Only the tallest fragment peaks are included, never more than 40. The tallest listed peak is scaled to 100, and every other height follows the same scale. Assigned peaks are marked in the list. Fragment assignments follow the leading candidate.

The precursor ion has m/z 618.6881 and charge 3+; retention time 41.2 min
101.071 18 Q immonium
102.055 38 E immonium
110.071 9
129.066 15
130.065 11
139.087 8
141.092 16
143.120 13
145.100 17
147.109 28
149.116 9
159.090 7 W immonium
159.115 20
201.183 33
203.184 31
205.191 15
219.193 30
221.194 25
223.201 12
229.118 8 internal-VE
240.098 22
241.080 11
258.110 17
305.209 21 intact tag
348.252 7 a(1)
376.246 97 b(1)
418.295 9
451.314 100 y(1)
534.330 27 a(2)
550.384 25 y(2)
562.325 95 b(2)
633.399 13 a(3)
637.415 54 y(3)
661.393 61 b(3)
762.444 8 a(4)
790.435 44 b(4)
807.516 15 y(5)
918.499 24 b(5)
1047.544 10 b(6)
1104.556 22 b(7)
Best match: (itraq8)-AWVEQEGISVK(itraq8)
Confidence: confident
Modifications: an iTRAQ 8-plex tag on the N-terminus and an iTRAQ 8-plex tag on K11
Formula: C70[13C]14H136N20[15N]2O24
Calculated monoisotopic mass: 1853.0508 Da
Precursor mass error: -4.5 ppm
Intensity explained: 66%
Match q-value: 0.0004
Precursor neutral mass: 1853.042 Da
Residues the ladder does not order: none

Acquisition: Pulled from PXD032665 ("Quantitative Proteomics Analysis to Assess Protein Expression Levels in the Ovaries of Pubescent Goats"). The specimen is from Capra hircus. Experimental condition: strain: Anhui white goat; material: ovary; itraq mix: prepubertal and pubertal ovaries. Peptides were generated by digestion with trypsin. Analysis was carried out on Q Exactive HF.